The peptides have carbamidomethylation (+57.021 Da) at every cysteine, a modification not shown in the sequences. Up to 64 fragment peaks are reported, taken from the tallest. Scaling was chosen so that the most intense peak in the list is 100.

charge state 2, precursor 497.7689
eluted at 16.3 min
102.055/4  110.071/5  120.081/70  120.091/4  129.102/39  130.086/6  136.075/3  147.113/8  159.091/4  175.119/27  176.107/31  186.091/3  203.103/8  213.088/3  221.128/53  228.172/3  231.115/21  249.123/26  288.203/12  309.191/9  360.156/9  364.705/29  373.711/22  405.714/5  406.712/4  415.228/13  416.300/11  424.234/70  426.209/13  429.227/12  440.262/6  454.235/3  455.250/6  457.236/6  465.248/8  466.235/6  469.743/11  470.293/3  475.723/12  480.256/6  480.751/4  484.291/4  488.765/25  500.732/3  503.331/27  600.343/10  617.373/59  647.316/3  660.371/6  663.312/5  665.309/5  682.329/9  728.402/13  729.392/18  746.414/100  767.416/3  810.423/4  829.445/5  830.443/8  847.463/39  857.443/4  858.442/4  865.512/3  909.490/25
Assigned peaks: 746.414 y6, 120.081 imm(F), 424.234 y7^2, 617.373 y5, 221.128 a2, 847.463 y7, 364.705 y6-H2O^2, 175.119 y1, 503.331 y4, 249.123 b2, 488.765 precursor-H2O^2, 373.711 y6^2, 231.115 b2-H2O, 729.392 y6-NH3, 415.228 y7-H2O^2, 728.402 y6-H2O, 288.203 y2, 416.300 y3, 600.343 y5-NH3, 360.156 b3-H2O, 309.191 y5^2, 830.443 y7-NH3, 829.445 y7-H2O, 102.055 imm(E)
Peptide call: FTENSKLR, probability 0.99
Mods: none; Chemical formula: C43H71N13O14; Mass error: -1.1 ppm; Explained intensity: 69%

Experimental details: The sample: run type: standard. MS/MS fragmentation: HCD. No biological sample was used; the peptides were synthesised.